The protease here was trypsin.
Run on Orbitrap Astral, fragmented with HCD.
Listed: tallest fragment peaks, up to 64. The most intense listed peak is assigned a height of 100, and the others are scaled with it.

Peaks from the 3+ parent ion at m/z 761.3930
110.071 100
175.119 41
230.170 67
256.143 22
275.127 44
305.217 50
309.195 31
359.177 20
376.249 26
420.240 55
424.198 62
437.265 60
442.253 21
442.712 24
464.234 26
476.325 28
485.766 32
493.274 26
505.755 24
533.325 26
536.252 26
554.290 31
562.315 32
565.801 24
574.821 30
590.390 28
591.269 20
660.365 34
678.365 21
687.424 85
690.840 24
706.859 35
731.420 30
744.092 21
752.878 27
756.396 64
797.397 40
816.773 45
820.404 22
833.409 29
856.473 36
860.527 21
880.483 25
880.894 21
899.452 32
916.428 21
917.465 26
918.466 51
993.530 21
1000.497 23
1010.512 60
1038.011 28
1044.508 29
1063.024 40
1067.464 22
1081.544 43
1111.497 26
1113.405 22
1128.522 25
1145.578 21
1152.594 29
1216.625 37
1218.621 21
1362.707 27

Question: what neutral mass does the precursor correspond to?
Evaluating 3 × (m/z − 1.00728) gives 2281.157 Da.

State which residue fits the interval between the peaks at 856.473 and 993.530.
Subtraction gives 137.057, which matches the residue mass of histidine (H) (137.059).

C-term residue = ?
Lysine, i.e. K.

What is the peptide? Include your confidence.
(tmtpro)-DLAQYDAAHHEEFK(tmtpro) (99%)

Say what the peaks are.
* 856.473 = y4
* 993.530 = y5
* 565.801 = y6^2
* 420.240 = b1
* 533.325 = b2
* 1010.512 = b6
* 1081.544 = b7
* 1152.594 = b8
* 916.428 = b13^2
* 110.071 = imm(H)
* 305.217 = intact tag

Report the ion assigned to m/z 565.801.
It is y6^2 at m/z 565.801: the last 6 residues (HHEEFK), charge 2+.

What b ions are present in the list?
b1, b2, b6, b7, b8 and b13.

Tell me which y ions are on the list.
y4, y5 and y6.